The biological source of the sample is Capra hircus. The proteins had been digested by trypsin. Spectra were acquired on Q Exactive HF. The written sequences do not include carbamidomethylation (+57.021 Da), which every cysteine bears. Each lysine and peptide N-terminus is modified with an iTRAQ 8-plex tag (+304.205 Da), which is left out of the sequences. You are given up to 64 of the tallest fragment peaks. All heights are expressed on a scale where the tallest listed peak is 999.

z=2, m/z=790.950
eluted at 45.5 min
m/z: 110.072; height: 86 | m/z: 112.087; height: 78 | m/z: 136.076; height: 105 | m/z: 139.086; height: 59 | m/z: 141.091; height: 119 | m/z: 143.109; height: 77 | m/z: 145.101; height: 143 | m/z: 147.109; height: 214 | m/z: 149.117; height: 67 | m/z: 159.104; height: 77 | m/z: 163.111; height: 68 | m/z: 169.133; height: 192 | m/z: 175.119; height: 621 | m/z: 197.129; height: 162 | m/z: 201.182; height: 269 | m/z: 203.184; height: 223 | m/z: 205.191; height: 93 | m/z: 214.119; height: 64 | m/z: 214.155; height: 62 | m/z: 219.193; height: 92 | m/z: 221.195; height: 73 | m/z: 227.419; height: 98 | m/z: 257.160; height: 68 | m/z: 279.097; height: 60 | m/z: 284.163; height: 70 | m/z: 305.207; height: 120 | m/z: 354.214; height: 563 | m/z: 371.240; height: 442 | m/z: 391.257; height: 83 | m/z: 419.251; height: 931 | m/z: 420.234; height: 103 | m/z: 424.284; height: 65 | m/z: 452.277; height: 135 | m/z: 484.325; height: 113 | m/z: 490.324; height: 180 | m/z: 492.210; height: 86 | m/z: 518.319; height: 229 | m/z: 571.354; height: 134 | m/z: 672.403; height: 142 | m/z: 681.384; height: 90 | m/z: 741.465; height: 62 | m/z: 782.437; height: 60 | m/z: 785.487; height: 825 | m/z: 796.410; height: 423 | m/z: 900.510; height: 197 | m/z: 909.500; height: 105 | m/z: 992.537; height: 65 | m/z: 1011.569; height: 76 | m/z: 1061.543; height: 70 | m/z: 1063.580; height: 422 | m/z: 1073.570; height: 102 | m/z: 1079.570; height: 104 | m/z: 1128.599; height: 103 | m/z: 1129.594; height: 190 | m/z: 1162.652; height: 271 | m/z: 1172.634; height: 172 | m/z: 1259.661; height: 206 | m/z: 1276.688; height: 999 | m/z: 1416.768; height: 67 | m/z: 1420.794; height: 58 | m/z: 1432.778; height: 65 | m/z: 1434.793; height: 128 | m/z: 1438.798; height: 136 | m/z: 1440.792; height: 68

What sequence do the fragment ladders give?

At charge 2+, a precursor m/z of 790.950 gives a neutral mass of 1579.885 Da.

In the y series, reading runs from the C-terminus and begins at water plus a proton (19.018):
y1 175.119: +156.101 = R
y3 371.240: +196.121 = tentatively P + V, order unknown
y4 484.325: +113.085 = L/I
y5 571.354: +87.029 = S
y6 672.403: +101.049 = T
y7 785.487: +113.084 = L/I
y8 900.510: +115.023 = D
y9 1063.580: +163.070 = Y
y10 1162.652: +99.072 = V
From: last y ion; to: whole peptide (MH+); difference: 418.24 = N with the terminal +304.21

b series | from N-terminus | start H+ (1.007):
b1 419.251: +418.244 = N with the terminal +304.21
b2 518.319: +99.068 = V
b3 681.384: +163.065 = Y
b4 796.410: +115.026 = D
b5 909.500: +113.090 = L/I

These singly charged ions give only part of the sequence: NVYDLTSL<gap 196.121>R. L stands for leucine or isoleucine, which have the same mass.

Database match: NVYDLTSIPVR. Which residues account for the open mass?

Gap 196.121 -> PV (196.121)
Calculated mass 1579.888 Da; observed 1579.885 Da.

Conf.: 99%
Marked peaks: 175.119 -> y(1), 371.240 -> y(3), 484.325 -> y(4), 571.354 -> y(5), 672.403 -> y(6), 785.487 -> y(7), 900.510 -> y(8), 1063.580 -> y(9), 1162.652 -> y(10), 419.251 -> b(1), 518.319 -> b(2), 681.384 -> b(3), 796.410 -> b(4), 909.500 -> b(5), 257.160 -> y(2)-NH3, 354.214 -> y(3)-NH3, 992.537 -> b(6)-H2O, 1079.570 -> b(7)-H2O, 391.257 -> a(1), 490.324 -> a(2), 782.437 -> prec-NH3++, 169.133 -> int(PV-CO), 197.129 -> int(PV), 279.097 -> int(YD), 112.087 -> imm R-NH3, 136.076 -> imm Y